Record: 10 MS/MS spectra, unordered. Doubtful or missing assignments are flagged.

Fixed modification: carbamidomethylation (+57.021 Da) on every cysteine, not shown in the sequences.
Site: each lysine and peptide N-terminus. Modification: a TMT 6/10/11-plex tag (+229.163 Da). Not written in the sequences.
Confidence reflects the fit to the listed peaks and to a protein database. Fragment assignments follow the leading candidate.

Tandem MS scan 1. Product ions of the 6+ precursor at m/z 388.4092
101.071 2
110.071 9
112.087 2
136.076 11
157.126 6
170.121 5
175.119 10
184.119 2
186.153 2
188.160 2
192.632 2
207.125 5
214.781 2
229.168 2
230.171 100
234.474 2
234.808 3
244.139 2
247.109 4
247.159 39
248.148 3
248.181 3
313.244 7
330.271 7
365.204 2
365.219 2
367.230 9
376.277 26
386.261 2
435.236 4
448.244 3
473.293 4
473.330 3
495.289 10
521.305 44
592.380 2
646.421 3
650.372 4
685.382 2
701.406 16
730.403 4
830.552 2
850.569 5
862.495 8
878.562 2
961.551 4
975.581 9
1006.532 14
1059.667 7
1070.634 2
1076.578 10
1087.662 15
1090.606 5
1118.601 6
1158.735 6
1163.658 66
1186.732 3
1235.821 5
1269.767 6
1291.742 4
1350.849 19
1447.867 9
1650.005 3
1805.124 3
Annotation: 376.277: y1, 367.230: b1, 184.119: b1^2, 495.289: b2, 248.148: b2^2, 862.495: b12^2, 975.581: b14^2, 101.071: immonium Q, 110.071: immonium H, 230.171: intact tag
First choice: HQPTLKTDATTAIIK (highly likely)
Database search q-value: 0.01
Organism: Homo sapiens
Precursor neutral mass: 2324.412 Da

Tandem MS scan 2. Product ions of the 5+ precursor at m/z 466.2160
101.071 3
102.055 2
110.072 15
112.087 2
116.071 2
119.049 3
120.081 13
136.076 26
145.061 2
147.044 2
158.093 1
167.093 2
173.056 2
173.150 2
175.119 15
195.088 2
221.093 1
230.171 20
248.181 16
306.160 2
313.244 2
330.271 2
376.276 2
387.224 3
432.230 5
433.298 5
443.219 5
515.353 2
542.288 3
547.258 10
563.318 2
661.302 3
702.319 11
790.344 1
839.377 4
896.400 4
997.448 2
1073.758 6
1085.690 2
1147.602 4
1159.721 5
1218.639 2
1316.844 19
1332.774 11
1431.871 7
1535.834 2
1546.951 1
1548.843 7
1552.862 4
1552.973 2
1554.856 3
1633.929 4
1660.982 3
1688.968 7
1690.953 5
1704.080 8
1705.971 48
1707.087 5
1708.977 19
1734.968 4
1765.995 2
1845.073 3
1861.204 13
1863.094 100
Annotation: 175.119: y1, 306.160: y2, 443.219: y3, 542.288: y4, 702.319: y5, 839.377: y6, 896.400: y7, 997.448: y8, 158.093: y1-NH3, 101.071: immonium Q, 110.072: immonium H, 112.087: immonium R-NH3, 120.081: immonium F, 136.076: immonium Y, 230.171: intact tag
First choice: YGDGGSTFQSTTGHCVHMR (highly likely)
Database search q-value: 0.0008
Organism: Homo sapiens
Precursor neutral mass: 2326.044 Da

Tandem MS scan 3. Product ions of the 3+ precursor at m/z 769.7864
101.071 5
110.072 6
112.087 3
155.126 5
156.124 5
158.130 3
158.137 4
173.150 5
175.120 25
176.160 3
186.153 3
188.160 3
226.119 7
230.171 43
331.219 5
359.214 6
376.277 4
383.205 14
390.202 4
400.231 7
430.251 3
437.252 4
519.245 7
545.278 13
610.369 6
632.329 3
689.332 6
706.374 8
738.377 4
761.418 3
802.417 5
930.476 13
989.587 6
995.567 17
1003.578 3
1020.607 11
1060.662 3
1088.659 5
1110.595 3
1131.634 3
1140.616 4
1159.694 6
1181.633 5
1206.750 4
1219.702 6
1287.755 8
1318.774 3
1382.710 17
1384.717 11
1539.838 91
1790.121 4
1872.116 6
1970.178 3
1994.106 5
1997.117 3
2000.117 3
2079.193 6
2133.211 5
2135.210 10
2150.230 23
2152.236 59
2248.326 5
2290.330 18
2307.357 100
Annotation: 175.120: y1, 437.252: y3, 1020.607: y6, 1219.702: y8, 1318.774: y9, 390.202: b1, 519.245: b2, 632.329: b3, 989.587: b4, 1088.659: b5, 1159.694: b6, 1287.755: b7, 1970.178: b11, 1003.578: y6-NH3, 1131.634: y7-NH3, 1060.662: a5, 2307.357: precursor, 101.071: immonium Q, 112.087: immonium R-NH3, 230.171: intact tag
First choice: CEIKVAQPKEVYR (highly likely)
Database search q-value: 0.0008
Organism: Homo sapiens
Precursor neutral mass: 2306.337 Da

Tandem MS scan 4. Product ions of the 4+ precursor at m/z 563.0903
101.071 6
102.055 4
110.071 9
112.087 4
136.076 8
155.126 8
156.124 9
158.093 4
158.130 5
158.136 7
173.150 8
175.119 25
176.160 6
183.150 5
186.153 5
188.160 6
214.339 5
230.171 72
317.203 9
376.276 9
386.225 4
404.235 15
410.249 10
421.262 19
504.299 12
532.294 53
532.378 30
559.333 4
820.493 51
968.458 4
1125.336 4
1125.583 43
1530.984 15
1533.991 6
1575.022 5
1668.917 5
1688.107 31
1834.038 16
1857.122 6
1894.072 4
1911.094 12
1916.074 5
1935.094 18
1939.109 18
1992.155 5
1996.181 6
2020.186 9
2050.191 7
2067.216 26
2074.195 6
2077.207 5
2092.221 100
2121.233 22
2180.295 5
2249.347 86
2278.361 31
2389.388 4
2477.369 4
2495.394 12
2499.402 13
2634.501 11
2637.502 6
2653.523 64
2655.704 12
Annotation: 376.276: y1, 1857.122: y10, 2249.347: precursor, 101.071: immonium Q, 102.055: immonium E, 110.071: immonium H, 136.076: immonium Y, 230.171: intact tag
First choice: YGEEQVKSHKK (about even)
Precursor neutral mass: 2248.332 Da

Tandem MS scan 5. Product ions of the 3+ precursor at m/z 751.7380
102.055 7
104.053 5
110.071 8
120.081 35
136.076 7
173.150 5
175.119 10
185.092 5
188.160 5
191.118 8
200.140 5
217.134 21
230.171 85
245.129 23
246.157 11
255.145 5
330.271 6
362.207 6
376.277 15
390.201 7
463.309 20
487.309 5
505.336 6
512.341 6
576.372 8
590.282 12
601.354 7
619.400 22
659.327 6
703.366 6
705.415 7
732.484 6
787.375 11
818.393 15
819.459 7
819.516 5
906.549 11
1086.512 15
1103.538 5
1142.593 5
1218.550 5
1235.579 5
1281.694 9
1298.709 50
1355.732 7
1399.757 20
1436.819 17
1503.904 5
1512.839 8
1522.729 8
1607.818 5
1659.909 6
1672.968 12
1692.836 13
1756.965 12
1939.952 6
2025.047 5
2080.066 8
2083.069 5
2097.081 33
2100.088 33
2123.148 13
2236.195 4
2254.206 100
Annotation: 376.277: y1, 463.309: y2, 619.400: y4, 732.484: y5, 819.516: y6, 906.549: y7, 390.201: b1, 590.282: b3, 703.366: b4, 818.393: b5, 1103.538: b7, 1086.512: b7-NH3, 362.207: a1, 102.055: immonium E, 104.053: immonium M, 230.171: intact tag
First choice: CAEIDREMISSLGVSK (almost certain)
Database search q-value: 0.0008
Organism: Homo sapiens
Precursor neutral mass: 2252.192 Da

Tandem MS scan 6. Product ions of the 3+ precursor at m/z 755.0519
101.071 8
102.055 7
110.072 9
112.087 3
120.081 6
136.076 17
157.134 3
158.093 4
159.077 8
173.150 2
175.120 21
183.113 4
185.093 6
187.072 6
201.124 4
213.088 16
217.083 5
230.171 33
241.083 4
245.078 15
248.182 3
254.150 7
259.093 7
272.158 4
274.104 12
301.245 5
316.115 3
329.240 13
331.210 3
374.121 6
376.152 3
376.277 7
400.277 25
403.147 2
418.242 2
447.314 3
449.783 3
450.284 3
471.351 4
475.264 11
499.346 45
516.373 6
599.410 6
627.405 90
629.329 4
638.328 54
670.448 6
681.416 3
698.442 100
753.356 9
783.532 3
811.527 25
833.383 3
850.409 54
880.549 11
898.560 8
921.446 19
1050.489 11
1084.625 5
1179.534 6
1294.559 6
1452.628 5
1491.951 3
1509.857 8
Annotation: 175.120: y1, 331.210: y3, 418.242: y4, 475.264: y5, 638.328: y6, 753.356: y7, 850.409: y8, 921.446: y9, 1050.489: y10, 1179.534: y11, 1294.559: y12, 1452.628: y14, 329.240: b1, 400.277: b2, 499.346: b3, 627.405: b4, 698.442: b5, 811.527: b6, 898.560: b7, 1084.625: b9, 158.093: y1-NH3, 833.383: y8-NH3, 681.416: b5-NH3, 880.549: b7-H2O, 301.245: a1, 471.351: a3, 599.410: a4, 670.448: a5, 783.532: a6, 159.077: int SA, 183.113: int IS-H2O, 185.093: int PD-CO, 187.072: int AD, 201.124: int IS, 213.088: int PD, 217.083: int DE-CO, 241.083: int EE-H2O, 245.078: int DE, 259.093: int EE, 274.104: int SAD, 316.115: int ADE, 374.121: int DEE, 376.152: int PDY, 403.147: int SADE, 101.071: immonium Q, 102.055: immonium E, 112.087: immonium R-NH3, 136.076: immonium Y, 230.171: intact tag
First choice: VAVQAISADEEAPDYGSGVR (almost certain)
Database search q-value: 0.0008
Organism: Homo sapiens
Precursor neutral mass: 2262.134 Da

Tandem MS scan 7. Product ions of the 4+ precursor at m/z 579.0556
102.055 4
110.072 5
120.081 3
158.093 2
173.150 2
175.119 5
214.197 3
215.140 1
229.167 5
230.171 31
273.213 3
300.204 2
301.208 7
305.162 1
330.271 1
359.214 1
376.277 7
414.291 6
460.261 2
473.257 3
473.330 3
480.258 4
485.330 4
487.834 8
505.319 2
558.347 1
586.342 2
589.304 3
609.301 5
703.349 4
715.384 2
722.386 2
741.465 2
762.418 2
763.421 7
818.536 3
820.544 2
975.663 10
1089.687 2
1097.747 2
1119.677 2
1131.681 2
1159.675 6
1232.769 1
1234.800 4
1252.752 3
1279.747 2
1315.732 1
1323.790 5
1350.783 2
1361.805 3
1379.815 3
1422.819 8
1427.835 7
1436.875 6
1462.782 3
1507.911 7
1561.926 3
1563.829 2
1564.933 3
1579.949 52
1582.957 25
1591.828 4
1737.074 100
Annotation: 175.119: y1, 480.258: y4, 609.301: y5, 722.386: y6, 359.214: b1, 460.261: b2, 589.304: b3, 703.349: b4, 1159.675: b6, 1462.782: b9, 1591.828: b10, 158.093: y1-NH3, 305.162: y2-NH3, 1315.732: b8-H2O, 1131.681: a6, 1563.829: a10, 102.055: immonium E, 120.081: immonium F, 230.171: intact tag
First choice: ETENVKSSEEIESAFR (highly likely)
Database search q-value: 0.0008
Organism: Homo sapiens
Precursor neutral mass: 2312.193 Da

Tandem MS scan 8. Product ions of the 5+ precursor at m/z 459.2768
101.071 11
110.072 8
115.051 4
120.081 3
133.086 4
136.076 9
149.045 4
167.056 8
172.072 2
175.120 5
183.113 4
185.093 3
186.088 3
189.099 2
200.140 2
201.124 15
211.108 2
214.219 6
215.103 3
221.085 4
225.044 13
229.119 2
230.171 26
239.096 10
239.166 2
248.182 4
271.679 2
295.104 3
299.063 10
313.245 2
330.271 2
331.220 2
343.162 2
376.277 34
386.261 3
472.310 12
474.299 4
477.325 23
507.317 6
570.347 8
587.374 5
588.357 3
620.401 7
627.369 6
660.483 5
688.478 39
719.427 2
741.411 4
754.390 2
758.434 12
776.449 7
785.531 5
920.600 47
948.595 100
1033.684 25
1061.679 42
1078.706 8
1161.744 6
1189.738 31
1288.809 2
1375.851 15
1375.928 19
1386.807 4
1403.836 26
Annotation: 376.277: y1, 477.325: y2, 239.166: y2^2, 719.427: y5, 776.449: y6, 331.220: b1, 688.478: b2, 785.531: b3, 948.595: b4, 1061.679: b5, 1189.738: b6, 1288.809: b7, 1403.836: b8, 587.374: y3-H2O, 588.357: y3-NH3, 758.434: y6-H2O, 1386.807: b8-NH3, 660.483: a2, 920.600: a4, 1033.684: a5, 1161.744: a6, 115.051: int GG, 172.072: int GGG, 186.088: int GQ, 201.124: int DI-CO, 215.103: int VD, 229.119: int DI, 343.162: int QVD, 101.071: immonium Q, 136.076: immonium Y, 230.171: intact tag
First choice: TKPYIQVDIGGGQTK (almost certain)
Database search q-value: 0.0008
Organism: Homo sapiens
Precursor neutral mass: 2291.348 Da

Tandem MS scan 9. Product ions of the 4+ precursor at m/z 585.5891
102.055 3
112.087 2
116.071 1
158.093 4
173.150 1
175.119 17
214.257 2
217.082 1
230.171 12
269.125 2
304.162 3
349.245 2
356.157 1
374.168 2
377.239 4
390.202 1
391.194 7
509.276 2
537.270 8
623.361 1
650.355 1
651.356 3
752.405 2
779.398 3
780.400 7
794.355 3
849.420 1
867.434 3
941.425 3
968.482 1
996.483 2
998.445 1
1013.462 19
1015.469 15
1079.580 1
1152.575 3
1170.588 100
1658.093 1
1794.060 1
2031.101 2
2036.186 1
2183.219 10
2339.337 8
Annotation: 175.119: y1, 304.162: y2, 390.202: b1, 537.270: b2, 1794.060: b10, 2036.186: b12, 158.093: y1-NH3, 509.276: a2, 2339.337: precursor, 102.055: immonium E, 112.087: immonium R-NH3, 230.171: intact tag
First choice: CFTPKGSSLKIEER (highly likely)
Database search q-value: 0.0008
Organism: Homo sapiens
Precursor neutral mass: 2338.327 Da

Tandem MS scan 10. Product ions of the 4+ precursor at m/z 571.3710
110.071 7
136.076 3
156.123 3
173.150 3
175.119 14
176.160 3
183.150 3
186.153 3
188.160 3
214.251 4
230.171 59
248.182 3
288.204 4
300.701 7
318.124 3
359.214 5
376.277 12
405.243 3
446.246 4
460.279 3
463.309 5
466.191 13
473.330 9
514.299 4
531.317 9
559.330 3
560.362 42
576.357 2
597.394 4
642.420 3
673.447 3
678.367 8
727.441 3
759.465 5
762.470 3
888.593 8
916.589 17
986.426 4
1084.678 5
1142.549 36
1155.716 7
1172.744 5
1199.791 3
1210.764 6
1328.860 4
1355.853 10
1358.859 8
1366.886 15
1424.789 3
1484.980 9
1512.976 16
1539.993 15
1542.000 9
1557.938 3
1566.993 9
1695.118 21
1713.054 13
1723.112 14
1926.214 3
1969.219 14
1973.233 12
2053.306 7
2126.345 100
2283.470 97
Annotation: 376.277: y1, 463.309: y2, 560.362: y3, 673.447: y4, 1366.886: y9, 359.214: b1, 446.246: b2, 559.330: b3, 916.589: b4, 1084.678: b6, 1155.716: b7, 1512.976: b8, 1723.112: b10, 888.593: a4, 1484.980: a8, 1695.118: a10, 597.394: int KPAA, 230.171: intact tag
First choice: ESLKPAAKPLPSK (almost certain)
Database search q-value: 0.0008
Organism: Homo sapiens
Precursor neutral mass: 2281.455 Da

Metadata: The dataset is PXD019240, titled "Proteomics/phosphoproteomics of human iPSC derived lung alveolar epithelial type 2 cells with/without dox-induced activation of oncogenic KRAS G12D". The origin of the sample is Homo sapiens. Proteins were proteolysed with trypsin. For these measurements the instrument was Q Exactive HF-X. Peaks come from MaxQuant's processed lists, in which most multiply charged fragments are given as 1+.